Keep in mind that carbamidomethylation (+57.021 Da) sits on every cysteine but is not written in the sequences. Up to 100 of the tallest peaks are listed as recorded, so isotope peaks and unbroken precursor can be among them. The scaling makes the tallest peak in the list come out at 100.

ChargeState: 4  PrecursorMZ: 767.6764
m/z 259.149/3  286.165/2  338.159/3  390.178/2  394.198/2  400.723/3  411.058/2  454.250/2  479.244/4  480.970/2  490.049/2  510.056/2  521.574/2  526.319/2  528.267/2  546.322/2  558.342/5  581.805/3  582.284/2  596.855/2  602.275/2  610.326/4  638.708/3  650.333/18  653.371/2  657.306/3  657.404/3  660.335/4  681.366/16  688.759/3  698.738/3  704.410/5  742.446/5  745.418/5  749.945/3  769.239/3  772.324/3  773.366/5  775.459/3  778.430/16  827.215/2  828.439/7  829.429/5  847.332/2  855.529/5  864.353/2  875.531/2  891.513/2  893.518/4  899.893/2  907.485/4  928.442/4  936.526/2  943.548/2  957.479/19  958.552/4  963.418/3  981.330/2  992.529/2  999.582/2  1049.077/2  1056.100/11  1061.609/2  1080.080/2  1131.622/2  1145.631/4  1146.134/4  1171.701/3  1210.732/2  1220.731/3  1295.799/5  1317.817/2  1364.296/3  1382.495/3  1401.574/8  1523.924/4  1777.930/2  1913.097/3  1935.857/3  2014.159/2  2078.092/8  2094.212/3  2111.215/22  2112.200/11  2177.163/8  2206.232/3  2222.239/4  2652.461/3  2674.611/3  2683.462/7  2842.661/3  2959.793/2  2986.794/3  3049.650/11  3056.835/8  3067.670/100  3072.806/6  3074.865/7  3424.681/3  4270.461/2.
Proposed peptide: DIRPGAAFEPTYIYRLLTVIKSSLSEK
How sure: 99%
PTMs: none
Theoretical neutral mass: 3066.6754 Da
Explained intensity: 53%
Cleavages seen: 14 of 26
From protein: Ubiquitin carboxyl-terminal hydrolase 10 (Usp10, P52479)
Location: 486-512
Precursor neutral mass: 3066.676 Da
Fragment matches: 3067.670 precursor, 2111.215 y18, 957.479 b9, 650.333 y6, 778.430 y7, 681.366 b7, 1056.100 y18++, 2177.163 b19, 2078.092 b18, 828.439 b8, 2683.462 y24, 704.410 y18+++, 610.326 b6, 2222.239 y19-H2O, 1146.134 b20++ iso1, 1145.631 b20++, 479.244 b9++, 2094.212 y18-NH3, 1913.097 y16, 875.531 y15++, 1317.817 y12, 653.371 a7, 891.513 y8, 546.322 y10++, 2014.159 y17, 1080.080 b19-H2O++

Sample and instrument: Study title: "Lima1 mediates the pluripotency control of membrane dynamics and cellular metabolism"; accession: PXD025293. Taxonomy: Mus musculus. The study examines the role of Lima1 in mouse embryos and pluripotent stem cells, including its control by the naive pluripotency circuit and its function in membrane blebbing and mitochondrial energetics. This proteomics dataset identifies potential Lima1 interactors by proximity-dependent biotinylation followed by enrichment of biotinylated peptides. Sample details: treatment: proximity-dependent biotinylation of Lima1 interactors; extract: anti-biotin antibody enrichment of biotinylated peptides. The proteins underwent trypsin digestion. Mass spectrometer: timsTOF Pro. Charge deconvolution was applied to those fragments whose charge was readable.